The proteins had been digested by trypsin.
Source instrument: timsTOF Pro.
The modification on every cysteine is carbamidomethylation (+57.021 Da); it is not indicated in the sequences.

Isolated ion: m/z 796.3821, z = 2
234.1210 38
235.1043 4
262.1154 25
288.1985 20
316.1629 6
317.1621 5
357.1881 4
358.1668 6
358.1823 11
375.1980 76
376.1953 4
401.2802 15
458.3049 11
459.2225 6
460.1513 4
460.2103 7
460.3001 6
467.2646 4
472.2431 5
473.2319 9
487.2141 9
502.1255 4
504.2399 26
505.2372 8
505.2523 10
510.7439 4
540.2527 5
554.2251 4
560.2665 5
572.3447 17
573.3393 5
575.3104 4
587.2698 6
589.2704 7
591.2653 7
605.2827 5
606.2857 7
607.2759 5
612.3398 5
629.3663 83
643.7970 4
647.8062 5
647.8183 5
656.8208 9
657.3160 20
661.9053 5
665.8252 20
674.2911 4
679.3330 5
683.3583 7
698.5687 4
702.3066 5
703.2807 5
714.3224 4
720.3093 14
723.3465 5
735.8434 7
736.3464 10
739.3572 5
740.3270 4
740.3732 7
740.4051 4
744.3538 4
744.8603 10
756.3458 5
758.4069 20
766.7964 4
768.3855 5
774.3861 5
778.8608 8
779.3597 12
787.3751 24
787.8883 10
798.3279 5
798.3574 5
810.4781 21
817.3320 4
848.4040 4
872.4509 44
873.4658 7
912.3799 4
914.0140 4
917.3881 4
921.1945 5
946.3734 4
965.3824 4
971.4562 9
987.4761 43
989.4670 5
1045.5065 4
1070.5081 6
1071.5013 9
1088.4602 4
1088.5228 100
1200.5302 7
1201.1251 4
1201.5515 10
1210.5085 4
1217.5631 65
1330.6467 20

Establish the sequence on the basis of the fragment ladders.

Precursor (2+) at m/z 796.3821: neutral mass 1590.750 Da.

Beginning at water plus a proton (19.018), read the y ions from the C-terminus:
y2 288.1985: +269.1807 = a gap, perhaps L/I + R
y3 401.2802: +113.0817 = L/I
y4 458.3049: +57.0247 = G
y5 572.3447: +114.0398 = N
y6 629.3663: +57.0216 = G
y7 758.4069: +129.0406 = E
y8 872.4509: +114.0440 = N
y9 987.4761: +115.0252 = D
y10 1088.5228: +101.0467 = T
y11 1217.5631: +129.0403 = E
y12 1330.6467: +113.0836 = L/I
MH+ - last y ion: 261.11 = a gap, perhaps F + N

We read the b series from the N-terminus, starting from a proton (1.007):
b2 262.1154: +261.1081 = a gap, perhaps F + N
b3 375.1980: +113.0826 = L/I
b4 504.2399: +129.0419 = E
b5 605.2827: +101.0428 = T
b6 720.3093: +115.0266 = D

From these steps alone: (261.1081 Da)LETDNEGNGL(269.1807 Da). L is written for L/I.

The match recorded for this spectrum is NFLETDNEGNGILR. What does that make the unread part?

261.1081 Da is NF, whose residues add up to 261.111.
269.1807 Da is LR, whose residues add up to 269.185.
Peptide mass: 1590.764 Da (calculated).

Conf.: firm
Assigned peaks: a(2) (234.1210) | b(2) (262.1154) | y(2) (288.1985) | b(3)-H2O (357.1881) | b(3)-NH3 (358.1668) | b(3) (375.1980) | y(3) (401.2802) | y(4) (458.3049) | b(4)-NH3 (487.2141) | b(4) (504.2399) | y(5) (572.3447) | b(5)-H2O (587.2698) | b(5) (605.2827) | y(6)-NH3 (612.3398) | y(6) (629.3663) | y(12)-H2O²⁺ (656.8208) | y(12)-NH3²⁺ (657.3160) | y(12)²⁺ (665.8252) | b(6)-H2O (702.3066) | b(6)-NH3 (703.2807) | b(6) (720.3093) | y(13)²⁺ (739.3572) | y(7)-H2O (740.4051) | y(7) (758.4069) | prec-H2O²⁺ (787.3751) | b(7)-NH3 (817.3320) | y(8) (872.4509) | b(8)-NH3 (946.3734) | y(9) (987.4761) | y(10)-H2O (1070.5081) | y(10)-NH3 (1071.5013) | y(10) (1088.5228) | y(11)-NH3 (1200.5302) | y(11) (1217.5631) | y(12) (1330.6467)